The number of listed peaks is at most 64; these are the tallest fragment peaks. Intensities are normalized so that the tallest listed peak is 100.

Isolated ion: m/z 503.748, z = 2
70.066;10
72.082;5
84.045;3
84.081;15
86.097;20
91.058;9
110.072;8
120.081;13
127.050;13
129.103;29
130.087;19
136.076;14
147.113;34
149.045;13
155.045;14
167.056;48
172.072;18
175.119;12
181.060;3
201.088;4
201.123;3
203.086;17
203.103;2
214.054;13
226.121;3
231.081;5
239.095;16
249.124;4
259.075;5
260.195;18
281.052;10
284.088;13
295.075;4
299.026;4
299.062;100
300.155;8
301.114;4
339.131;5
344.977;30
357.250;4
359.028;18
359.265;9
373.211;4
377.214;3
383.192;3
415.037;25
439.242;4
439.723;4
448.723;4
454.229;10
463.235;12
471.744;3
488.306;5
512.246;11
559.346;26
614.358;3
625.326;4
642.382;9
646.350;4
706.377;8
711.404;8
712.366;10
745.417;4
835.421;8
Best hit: GNEM(ox)AEVLK - 99%
Chemical formula: C41H71N11O16S | Monoisotopic mass: 1005.4801 Da | Bond coverage: 7 of 8 | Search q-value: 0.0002 | Observed mass: 1005.481 Da | Residues the ladder does not order: G1-N2
Labelled peaks: y1 = 147.113, y1-H2O = 129.103, y5 = 559.346, Imm-L/I = 86.097, y1-NH3 = 130.087, b2 = 172.072, y2 = 260.195, Imm-K-NH3 = 84.081, b2-NH3 = 155.045, b3-NH3 = 284.088, y3 = 359.265, y6-CH4SO = 642.382, y7 = 835.421, internal-AEV = 300.155, y6 = 706.377, y4 = 488.306, Imm-V = 72.082, b3 = 301.114, precursor-CH4SO²⁺ = 471.744, Imm-E-H2O = 84.045

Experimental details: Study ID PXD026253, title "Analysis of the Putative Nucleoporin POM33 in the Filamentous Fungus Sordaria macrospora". In terms of species, the sample is from Sordaria macrospora. Experimental condition: material: mycelium; medium: biomalt maize medium (BMM), liquid; time: 3 days growth; extract: anti-TagRFP-T pulldown, in-gel tryptic digest. The digesting enzyme was trypsin. Instrument of acquisition: Q Exactive HF. Fragment peaks have been charge-reduced to 1+ wherever their charge could be determined.